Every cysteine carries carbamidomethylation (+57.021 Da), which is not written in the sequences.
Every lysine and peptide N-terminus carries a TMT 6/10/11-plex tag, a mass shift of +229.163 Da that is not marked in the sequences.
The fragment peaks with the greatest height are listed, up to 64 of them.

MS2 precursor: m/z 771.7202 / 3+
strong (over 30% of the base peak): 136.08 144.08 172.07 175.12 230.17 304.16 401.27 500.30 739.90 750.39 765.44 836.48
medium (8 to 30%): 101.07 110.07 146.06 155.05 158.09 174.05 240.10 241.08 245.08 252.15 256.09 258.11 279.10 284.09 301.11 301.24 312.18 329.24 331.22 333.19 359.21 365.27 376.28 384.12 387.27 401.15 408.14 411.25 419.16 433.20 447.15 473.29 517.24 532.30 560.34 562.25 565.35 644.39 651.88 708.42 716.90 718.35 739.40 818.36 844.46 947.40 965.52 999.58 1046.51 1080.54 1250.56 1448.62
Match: VKDM[Oxidation]DLW[Trp->Kynurenin]EQQEEER (0.90)
Formula: C92[13C]8H159N23[15N]2O35S | Monoisotopic mass: 2312.1360 Da | Precursor mass error: +1.2 ppm | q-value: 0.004 | From protein: Eukaryotic translation initiation factor 3 subunit A (Eif3a, P23116) | Residues: 719-732 | Organism: Mus musculus | Neutral mass: 2312.139 Da
Annotated peaks:
101.07: Imm-Q
158.09: y1-NH3
175.12: y1
230.17: whole tag
301.24: a1
304.16: y2
329.24: b1
401.27: b3²⁺
433.20: y3
532.30: b5²⁺
562.25: y4
750.39: parent-CH4SO³⁺
818.36: y6
947.40: y7
999.58: b5-CH4SO
1250.56: y9
1448.62: y11-CH4SO

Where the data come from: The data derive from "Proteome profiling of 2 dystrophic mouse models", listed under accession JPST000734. Organism(s): Mus musculus. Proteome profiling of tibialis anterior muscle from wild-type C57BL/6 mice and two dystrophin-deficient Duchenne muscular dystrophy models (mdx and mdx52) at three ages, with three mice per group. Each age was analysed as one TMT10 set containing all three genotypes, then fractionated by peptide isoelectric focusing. The sample: strain: C57BL/6 background; material: tibialis anterior muscle; health: mixed: healthy and Duchenne muscular dystrophy models; time: 80 weeks of age; multiplexed genotypes: wild type, mdx, mdx52 (3 mice each); fraction: IEF fraction 26. Proteins were proteolysed with trypsin. Instrument: Q Exactive (fragmentation by HCD).